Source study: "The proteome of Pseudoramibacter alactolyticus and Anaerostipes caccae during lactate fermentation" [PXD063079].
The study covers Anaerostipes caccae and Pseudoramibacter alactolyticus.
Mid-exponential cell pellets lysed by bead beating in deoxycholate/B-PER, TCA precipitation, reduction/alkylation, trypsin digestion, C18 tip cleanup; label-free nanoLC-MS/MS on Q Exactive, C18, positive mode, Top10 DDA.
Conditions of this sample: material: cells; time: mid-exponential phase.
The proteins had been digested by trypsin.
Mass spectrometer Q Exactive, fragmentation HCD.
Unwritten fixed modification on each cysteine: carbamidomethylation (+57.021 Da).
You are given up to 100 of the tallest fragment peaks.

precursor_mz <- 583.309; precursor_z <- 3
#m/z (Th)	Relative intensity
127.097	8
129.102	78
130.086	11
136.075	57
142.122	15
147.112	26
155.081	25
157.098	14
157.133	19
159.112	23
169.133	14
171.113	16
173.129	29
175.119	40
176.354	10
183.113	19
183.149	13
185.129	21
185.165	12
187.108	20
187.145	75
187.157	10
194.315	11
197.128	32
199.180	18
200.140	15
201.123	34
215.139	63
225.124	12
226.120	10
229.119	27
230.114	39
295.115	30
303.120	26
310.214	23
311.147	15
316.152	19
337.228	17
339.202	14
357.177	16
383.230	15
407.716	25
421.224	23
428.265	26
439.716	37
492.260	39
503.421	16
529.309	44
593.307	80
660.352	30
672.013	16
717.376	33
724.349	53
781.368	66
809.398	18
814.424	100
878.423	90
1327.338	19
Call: LTLSVELNPGMTAM(+15.99)VR
Match confidence: confident, 99%
Chemical formula: C74H130N20O24S2; Calculated monoisotopic mass: 1746.9008 Da; Intensity explained: 55%; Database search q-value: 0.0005; Source protein: Endosialidase (ANACAC_02762, B0MGP3); Precursor neutral mass: 1746.905 Da; Order taken from the database: L1-T2, L3-N8, M14-V15
Explained peaks: 175.119: y1 | 187.145: a2 | 197.128: b2-H2O | 215.139: b2 | 310.214: b3-H2O | 316.152: SVE internal | 357.177: ELN internal | 407.716: y8-CH4SO(2+) | 421.224: y3 | 428.265: y4-CH4SO | 439.716: y8(2+) | 492.260: y4 | 529.309: y5-CH4SO | 593.307: y5 | 660.352: y6-CH4SO | 717.376: y7-CH4SO | 724.349: y6 | 781.368: y7 | 809.398: y15-NH3(2+) | 814.424: y8-CH4SO | 878.423: y8